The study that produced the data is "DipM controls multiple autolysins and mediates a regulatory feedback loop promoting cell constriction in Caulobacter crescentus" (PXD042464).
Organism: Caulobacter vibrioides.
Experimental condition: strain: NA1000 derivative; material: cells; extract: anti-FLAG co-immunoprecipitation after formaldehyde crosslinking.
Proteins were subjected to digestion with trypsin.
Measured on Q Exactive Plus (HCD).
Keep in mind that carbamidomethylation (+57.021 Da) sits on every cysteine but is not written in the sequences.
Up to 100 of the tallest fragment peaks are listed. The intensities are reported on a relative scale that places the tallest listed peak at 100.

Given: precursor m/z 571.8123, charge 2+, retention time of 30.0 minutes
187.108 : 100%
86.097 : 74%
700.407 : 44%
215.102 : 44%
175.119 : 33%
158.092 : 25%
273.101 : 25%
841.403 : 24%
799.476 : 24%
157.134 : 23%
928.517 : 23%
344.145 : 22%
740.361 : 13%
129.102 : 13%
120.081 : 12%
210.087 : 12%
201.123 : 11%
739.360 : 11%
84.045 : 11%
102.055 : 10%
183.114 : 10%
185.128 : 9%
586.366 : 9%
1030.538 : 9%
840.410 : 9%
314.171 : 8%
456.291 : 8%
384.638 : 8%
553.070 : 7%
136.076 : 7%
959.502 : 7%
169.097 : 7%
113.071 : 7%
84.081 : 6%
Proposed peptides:
#1 DVEVNGQLIR, confident
PTMs: none; Theoretical neutral mass: 1141.6091 Da; Bonds covered: 5 of 9; From protein: Cytochrome P450 CypX (CCNA_00995, A0A0H3C733); Protein positions: 341-350; Observed mass: 1141.610 Da
Interpreted peaks: 187.11 = a2; 86.10 = imm(L/I); 700.41 = y6; 215.10 = b2; 175.12 = y1; 158.09 = y1-NH3; 799.48 = y7; 928.52 = y8; 344.15 = b3; 84.05 = imm(E-H2O); 102.06 = imm(E); 586.37 = y5